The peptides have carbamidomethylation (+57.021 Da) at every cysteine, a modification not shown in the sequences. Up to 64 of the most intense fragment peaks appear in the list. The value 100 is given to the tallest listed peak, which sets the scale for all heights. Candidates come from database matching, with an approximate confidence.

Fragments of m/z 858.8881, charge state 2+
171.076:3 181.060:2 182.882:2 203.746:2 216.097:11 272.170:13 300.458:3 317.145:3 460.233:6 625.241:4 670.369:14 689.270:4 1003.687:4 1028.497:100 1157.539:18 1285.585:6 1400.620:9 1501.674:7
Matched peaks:
mz,ion
272.170,y2
460.233,y4
670.369,y6
1028.497,y9
1157.539,y10
1285.585,y11
1400.620,y12
1501.674,y13
216.097,b2
317.145,b3
689.270,b6
Call: SQTDQEPTCPLGMPR, 99%
Modifications: only the fixed ones
Chemical formula: C69H113N21O26S2
Calculated mass: 1715.7607 Da
Mass error: +0.5 ppm
Intensity explained: 90%
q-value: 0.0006
From protein: Collagen alpha-4(IV) chain (COL4A4, P53420)
Protein's organism: Homo sapiens
Observed mass: 1715.762 Da
Specificity: one end was not made by the enzyme
Residues the ladder does not order: S1-Q2, P7-C9, P10-L11, G12-M13, P14-R15

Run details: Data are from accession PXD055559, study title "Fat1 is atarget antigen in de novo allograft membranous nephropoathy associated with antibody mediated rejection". This sample is of Homo sapiens origin. Glomeruli laser-microdissected from 10 µm FFPE kidney sections, heat-extracted, trypsin-digested; nanoLC-ESI-MS/MS on Q Exactive or Orbitrap Exploris 480 with Ultimate 3000 RSLCnano, data-dependent acquisition, label-free. Experimental condition: material: kidney allograft glomeruli (laser-microdissected, FFPE). Digest: trypsin.